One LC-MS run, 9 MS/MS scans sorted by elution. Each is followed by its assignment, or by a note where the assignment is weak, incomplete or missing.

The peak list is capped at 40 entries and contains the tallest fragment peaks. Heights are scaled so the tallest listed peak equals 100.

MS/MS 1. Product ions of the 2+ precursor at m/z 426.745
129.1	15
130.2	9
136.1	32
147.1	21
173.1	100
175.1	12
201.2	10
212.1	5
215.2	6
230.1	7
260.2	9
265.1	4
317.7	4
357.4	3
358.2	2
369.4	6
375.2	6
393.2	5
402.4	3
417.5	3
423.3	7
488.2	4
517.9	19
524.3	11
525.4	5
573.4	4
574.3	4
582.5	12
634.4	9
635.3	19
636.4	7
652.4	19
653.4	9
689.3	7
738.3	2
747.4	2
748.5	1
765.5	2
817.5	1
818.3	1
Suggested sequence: SLQTYLK (confidence 98%)
Fragment annotation: y1-H2O 129.1, imm Y 136.1, y1 147.1, a2 173.1, b2 201.2, y2 260.2, y5-H2O^2 317.7, a4 402.4, y3 423.3, y4 524.3, y4+i 525.4, y5-H2O 634.4, y5-NH3 635.3, y5-NH3+i 636.4, y5 652.4, y5+i 653.4, b6-NH3 689.3, y6 765.5

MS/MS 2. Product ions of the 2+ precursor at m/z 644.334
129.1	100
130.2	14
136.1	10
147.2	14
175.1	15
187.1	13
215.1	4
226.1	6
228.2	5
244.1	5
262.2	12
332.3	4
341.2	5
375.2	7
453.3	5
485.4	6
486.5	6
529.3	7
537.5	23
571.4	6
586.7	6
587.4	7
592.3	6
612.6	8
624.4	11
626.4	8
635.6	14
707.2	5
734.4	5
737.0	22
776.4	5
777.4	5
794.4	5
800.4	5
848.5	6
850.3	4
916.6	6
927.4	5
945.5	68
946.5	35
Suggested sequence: none found

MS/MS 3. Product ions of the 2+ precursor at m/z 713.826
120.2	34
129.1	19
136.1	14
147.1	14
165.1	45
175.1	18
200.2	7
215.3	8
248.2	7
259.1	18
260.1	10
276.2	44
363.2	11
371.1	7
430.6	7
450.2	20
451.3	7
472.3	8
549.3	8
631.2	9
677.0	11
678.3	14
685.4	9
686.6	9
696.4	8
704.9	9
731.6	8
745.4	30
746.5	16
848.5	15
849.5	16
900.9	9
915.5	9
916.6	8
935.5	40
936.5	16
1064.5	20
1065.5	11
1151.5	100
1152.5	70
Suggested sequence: FQSESCPVVGMSR (confidence 90%)
Fragment annotation: y1 175.1, a2 248.2, b2-NH3 259.1, b2 276.2, b3 363.2, y4 450.2, y4+i 451.3, y5 549.3, parent-H2O^2 704.9, y7 745.4, y7+i 746.5, y8 848.5, y9 935.5, y9+i 936.5, y10 1064.5, y10+i 1065.5, y11 1151.5, y11+i 1152.5

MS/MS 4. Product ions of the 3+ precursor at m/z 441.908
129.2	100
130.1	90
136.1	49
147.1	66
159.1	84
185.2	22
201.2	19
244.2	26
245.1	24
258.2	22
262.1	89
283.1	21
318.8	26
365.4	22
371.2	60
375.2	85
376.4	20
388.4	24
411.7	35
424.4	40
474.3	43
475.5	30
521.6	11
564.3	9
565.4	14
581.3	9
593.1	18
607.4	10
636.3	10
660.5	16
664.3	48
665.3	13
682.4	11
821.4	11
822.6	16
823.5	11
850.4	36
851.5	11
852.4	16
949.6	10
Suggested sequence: EQLCIHPEVKK (confidence 90%)
Fragment annotation: y1-H2O 129.2, y1 147.1, y5^3 201.2, b2 or y2-NH3 258.2, y8^3 318.8, b3 371.2, b4 474.3, b7 821.4, y7 850.4, y7+i 851.5

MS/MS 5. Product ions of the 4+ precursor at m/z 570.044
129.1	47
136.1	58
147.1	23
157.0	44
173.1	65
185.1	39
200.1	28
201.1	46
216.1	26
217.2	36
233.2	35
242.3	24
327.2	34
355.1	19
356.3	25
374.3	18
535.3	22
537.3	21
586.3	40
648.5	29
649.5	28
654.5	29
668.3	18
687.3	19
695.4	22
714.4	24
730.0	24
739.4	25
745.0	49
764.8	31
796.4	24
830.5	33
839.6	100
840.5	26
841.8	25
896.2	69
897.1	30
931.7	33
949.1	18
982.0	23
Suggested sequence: ISNTAISISDHTALAQFCKEK (confidence 90%)
Fragment annotation: y1-H2O 129.1, y1 147.1, a2 173.1, b2 201.1, y5 654.5, b19^3 668.3, b7 687.3, y13^2 or b15-H2O^2 739.4, y15^2 839.6, y16^2 896.2, y17^2 931.7, y18^2 982.0

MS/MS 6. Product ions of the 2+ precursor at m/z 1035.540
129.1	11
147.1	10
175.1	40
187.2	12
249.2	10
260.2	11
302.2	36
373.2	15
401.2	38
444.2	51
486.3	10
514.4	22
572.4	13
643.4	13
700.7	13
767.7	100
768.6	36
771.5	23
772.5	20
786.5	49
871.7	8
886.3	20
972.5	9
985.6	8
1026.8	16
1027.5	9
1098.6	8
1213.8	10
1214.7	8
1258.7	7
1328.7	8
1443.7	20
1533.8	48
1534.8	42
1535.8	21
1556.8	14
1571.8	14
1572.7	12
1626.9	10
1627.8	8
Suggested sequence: SVDVILDDDLVDKAKPGDR (confidence 99%)
Fragment annotation: y1 175.1, b2 187.2, b3 302.2, a4 373.2, b4 401.2, y4 444.2, a5 486.3, b5 514.4, y5 572.4, y6 643.4, y7 771.5, y8 886.3, b9 972.5, y9 985.6, parent-H2O^2 1026.8, y10 1098.6, y11 1213.8, y11+i 1214.7, y12 1328.7, y13 1443.7, y14 1556.8, b15 1626.9, b15+i 1627.8

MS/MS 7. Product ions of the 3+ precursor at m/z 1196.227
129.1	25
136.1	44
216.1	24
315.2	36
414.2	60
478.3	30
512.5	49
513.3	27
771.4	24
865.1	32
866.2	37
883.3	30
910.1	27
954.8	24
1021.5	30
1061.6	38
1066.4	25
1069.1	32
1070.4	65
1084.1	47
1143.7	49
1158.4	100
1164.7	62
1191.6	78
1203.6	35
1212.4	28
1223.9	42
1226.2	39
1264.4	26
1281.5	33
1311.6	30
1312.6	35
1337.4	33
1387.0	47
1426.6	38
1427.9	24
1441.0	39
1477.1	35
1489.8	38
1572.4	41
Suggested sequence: not identified

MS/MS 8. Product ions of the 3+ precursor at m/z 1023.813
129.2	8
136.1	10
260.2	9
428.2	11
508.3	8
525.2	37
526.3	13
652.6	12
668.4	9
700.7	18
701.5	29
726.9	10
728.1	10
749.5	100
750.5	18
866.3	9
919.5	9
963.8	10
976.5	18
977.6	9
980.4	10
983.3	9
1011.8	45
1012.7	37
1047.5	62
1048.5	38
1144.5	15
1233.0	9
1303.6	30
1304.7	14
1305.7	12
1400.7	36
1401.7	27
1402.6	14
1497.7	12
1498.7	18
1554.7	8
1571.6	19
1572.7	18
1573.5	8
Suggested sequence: no reliable match

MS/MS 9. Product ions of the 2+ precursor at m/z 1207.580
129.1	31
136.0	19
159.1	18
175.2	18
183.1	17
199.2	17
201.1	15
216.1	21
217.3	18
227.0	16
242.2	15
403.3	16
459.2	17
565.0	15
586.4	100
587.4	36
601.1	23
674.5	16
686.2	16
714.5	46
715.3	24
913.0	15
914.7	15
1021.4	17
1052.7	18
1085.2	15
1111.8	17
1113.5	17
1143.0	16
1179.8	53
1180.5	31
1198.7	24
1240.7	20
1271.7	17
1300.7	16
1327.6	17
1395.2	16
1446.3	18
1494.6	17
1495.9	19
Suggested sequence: unidentified

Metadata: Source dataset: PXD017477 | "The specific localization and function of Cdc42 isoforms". The sample originates from Homo sapiens. Conditions of this sample: strain: HEK; material: cell lysate; extract: GFP-Trap immunoprecipitation, on-bead trypsin/LysC digest; time: 2 days after transfection. Protease used: trypsin. The instrument in this experiment was Orbitrap Fusion; ions were fragmented by HCD. Expect fragment mass errors of up to 0.5 m/z.